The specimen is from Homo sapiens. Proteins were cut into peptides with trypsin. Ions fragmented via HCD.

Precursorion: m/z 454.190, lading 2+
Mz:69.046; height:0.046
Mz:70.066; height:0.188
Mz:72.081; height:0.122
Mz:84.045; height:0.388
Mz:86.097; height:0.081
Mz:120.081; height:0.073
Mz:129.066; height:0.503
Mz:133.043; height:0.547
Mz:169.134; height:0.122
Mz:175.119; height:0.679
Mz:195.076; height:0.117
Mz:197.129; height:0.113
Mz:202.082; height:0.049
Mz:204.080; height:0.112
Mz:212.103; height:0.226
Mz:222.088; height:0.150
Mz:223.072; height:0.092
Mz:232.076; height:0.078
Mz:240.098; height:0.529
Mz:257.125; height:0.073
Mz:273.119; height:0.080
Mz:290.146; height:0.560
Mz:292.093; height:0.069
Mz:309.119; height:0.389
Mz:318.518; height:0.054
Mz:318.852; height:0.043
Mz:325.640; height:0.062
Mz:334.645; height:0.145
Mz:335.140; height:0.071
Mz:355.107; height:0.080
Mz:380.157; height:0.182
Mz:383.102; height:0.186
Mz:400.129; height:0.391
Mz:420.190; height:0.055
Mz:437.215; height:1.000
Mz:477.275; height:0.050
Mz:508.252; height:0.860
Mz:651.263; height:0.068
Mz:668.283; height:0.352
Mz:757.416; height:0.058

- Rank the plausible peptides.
  #1 (pyro)-QQC(cam)AFDR [99%]

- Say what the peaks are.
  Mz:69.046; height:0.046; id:n/a
Mz:70.066; height:0.188; id:n/a
Mz:72.081; height:0.122; id:n/a
Mz:84.045; height:0.388; id:a1
Mz:86.097; height:0.081; id:n/a
Mz:120.081; height:0.073; id:immonium F
Mz:129.066; height:0.503; id:n/a
Mz:133.043; height:0.547; id:immonium C(cam)
Mz:169.134; height:0.122; id:n/a
Mz:175.119; height:0.679; id:y1
Mz:195.076; height:0.117; id:n/a
Mz:197.129; height:0.113; id:n/a
Mz:202.082; height:0.049; id:n/a
Mz:204.080; height:0.112; id:int(C(cam)A-CO)
Mz:212.103; height:0.226; id:a2
Mz:222.088; height:0.150; id:b2-H2O
Mz:223.072; height:0.092; id:b2-NH3
Mz:232.076; height:0.078; id:int(C(cam)A)
Mz:240.098; height:0.529; id:b2
Mz:257.125; height:0.073; id:n/a
Mz:273.119; height:0.080; id:y2-NH3
Mz:290.146; height:0.560; id:y2
Mz:292.093; height:0.069; id:n/a
Mz:309.119; height:0.389; id:n/a
Mz:318.518; height:0.054; id:n/a
Mz:318.852; height:0.043; id:n/a
Mz:325.640; height:0.062; id:y5-H2O²⁺
Mz:334.645; height:0.145; id:y5²⁺
Mz:335.140; height:0.071; id:n/a
Mz:355.107; height:0.080; id:n/a
Mz:380.157; height:0.182; id:n/a
Mz:383.102; height:0.186; id:b3-NH3
Mz:400.129; height:0.391; id:b3
Mz:420.190; height:0.055; id:y3-NH3
Mz:437.215; height:1.000; id:y3
Mz:477.275; height:0.050; id:n/a
Mz:508.252; height:0.860; id:y4
Mz:651.263; height:0.068; id:n/a
Mz:668.283; height:0.352; id:y5
Mz:757.416; height:0.058; id:n/a

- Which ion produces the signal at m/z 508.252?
  You are looking at y4 at m/z 508.252, which corresponds to the last 4 residues (AFDR), charge 1+.